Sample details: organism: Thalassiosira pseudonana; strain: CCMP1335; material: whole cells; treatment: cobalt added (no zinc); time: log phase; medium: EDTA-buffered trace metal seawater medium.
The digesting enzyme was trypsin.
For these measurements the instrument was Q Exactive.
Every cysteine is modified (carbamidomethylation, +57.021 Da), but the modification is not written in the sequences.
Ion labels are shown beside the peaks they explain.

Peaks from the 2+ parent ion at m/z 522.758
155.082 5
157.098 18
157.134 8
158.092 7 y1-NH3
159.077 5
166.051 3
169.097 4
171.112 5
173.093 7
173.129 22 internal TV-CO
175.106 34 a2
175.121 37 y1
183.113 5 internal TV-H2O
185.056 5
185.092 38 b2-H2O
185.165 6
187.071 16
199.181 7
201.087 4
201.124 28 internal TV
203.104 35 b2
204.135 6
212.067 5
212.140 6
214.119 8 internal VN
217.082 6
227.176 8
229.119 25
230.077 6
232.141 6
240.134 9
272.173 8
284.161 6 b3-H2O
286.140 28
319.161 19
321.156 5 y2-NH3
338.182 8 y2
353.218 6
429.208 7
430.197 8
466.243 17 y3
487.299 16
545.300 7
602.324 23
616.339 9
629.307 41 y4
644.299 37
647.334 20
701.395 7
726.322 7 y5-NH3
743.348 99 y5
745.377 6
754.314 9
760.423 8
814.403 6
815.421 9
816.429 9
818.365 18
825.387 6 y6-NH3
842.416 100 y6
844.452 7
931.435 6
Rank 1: TTVNYQYR (99%)
Modified residues: none
Elemental formula: C46H69N13O15
Monoisotopic mass: 1043.5036 Da
Bonds covered: 6 of 7
Order not shown by the fragments: none